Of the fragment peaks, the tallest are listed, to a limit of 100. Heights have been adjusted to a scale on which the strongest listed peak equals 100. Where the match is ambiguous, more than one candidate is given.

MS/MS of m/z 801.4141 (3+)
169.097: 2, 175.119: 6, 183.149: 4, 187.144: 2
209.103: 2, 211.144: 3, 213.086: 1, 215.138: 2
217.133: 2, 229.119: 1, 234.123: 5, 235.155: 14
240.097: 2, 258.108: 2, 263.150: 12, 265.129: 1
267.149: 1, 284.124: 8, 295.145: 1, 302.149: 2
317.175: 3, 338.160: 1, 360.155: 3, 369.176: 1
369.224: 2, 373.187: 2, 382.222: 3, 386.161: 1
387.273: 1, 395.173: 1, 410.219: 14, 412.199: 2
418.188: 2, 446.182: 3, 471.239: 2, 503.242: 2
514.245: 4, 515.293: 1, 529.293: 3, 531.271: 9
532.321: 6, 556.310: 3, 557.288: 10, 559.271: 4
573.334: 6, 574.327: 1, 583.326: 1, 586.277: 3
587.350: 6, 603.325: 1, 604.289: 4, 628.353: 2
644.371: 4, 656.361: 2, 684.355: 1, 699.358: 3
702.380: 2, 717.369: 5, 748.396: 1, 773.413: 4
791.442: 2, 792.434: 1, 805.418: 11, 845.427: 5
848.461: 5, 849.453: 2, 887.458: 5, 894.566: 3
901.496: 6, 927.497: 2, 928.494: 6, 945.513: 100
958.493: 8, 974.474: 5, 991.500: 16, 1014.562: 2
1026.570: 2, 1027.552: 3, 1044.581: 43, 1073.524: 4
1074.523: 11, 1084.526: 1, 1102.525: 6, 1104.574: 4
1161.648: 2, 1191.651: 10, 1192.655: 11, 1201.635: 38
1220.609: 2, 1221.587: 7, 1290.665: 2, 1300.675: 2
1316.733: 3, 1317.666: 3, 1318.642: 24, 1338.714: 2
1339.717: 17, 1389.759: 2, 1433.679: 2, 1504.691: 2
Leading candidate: HAFFTIQEQVPLWGSEPIFR
Probability: 99%
PTMs: none
Chemical formula: C115H164N28O29
Precursor error: -0.6 ppm
Matched intensity: 21%
Protein: Sarcosine dehydrogenase, mitochondrial (g.16468, A0A1B6G339)
Location: 588-607
Neutral mass: 2401.220 Da
Order not fixed by the main ion series: H1-A2, S15-E16, P17-F19
Marked peaks: y1 = 175.119; y4 = 532.321; y6 = 748.396; y7 = 805.418; y8 = 991.500; y9 = 1104.574; y10 = 1201.635; b2 = 209.103; b4 = 503.242; b5 = 604.289; b6 = 717.369; b7 = 845.427; b8 = 974.474; b9 = 1102.525; y4-17 = 515.293; b3-18 = 338.160; b5-18 = 586.277; b6-18 = 699.358; b9-18 = 1084.526

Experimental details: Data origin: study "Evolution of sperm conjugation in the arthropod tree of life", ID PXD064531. Sample details: organism: Cuerna striata; material: spermatostyles (pooled from several males); extract: SDS-PAGE gel slice, in-gel tryptic digest; fraction: gel slice 3. Proteins were cut into peptides with trypsin. The data come from Orbitrap Fusion Lumos.